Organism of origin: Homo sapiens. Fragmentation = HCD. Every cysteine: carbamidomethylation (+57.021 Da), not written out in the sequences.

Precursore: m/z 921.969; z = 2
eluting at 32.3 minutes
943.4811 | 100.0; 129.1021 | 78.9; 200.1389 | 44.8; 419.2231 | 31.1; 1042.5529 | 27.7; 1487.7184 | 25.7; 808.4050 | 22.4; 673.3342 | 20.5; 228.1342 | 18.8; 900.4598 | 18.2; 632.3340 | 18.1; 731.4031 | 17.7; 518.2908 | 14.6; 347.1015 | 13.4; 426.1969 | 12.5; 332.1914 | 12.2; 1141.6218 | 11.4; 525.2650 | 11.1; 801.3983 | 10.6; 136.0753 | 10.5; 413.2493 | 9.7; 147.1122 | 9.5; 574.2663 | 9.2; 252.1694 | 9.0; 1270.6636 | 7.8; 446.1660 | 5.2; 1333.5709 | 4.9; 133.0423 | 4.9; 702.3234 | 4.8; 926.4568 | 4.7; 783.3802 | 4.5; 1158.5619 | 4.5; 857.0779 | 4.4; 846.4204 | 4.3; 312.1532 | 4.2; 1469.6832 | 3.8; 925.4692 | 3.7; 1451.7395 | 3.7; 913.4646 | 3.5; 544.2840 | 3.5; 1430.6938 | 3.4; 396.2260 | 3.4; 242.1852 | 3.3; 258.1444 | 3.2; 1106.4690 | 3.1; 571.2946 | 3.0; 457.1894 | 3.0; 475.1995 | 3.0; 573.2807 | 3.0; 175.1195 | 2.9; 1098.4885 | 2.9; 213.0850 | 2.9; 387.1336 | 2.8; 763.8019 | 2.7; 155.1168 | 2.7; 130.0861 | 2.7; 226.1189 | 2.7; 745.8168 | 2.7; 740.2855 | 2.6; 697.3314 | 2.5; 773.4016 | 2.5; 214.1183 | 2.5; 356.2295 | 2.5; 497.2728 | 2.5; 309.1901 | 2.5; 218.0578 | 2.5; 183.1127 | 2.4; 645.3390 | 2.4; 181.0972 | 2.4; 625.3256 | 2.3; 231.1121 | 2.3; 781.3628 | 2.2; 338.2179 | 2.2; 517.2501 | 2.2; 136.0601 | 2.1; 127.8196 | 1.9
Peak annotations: 129.1021 -> y1-H2O | 130.0861 -> y1-NH3 | 133.0423 -> imm C(cam) | 147.1122 -> y1 | 200.1389 -> a2 | 213.0850 -> int. PD | 214.1183 -> int. VN | 218.0578 -> int. GC | 228.1342 -> b2 | 242.1852 -> int. LK | 258.1444 -> y2-NH3 | 312.1532 -> int. VPD | 332.1914 -> y3 | 338.2179 -> b3-H2O | 347.1015 -> int. GCE | 356.2295 -> b3 | 396.2260 -> b4-NH3 | 413.2493 -> b4 | 419.2231 -> y4 | 426.1969 -> int. PDVN | 475.1995 -> int. KGCE | 518.2908 -> y5 | 525.2650 -> int. PDVNV | 573.2807 -> b5 | 632.3340 -> y6 | 702.3234 -> b6 | 731.4031 -> y7 | 773.4016 -> a7 | 783.3802 -> b7-H2O | 801.3983 -> b7 | 808.4050 -> y15 2+ | 846.4204 -> y8 | 900.4598 -> b8 | 913.4646 -> parent-NH3 2+ | 925.4692 -> y9-H2O | 926.4568 -> y9-NH3 | 943.4811 -> y9 | 1042.5529 -> y10 | 1141.6218 -> y11 | 1270.6636 -> y12 | 1430.6938 -> y13 | 1469.6832 -> y14-H2O | 1487.7184 -> y14
First choice: NLKGCEVVPDVNVSGQK
Est. probability: 99%
Formula: C77H131N23O27S
Theoretical neutral mass: 1841.9305 Da
Share of listed intensity explained: 82%
Bonds covered: 14 of 16
Neutral mass: 1841.923 Da
Order not shown by the fragments: N1-L2, G15-Q16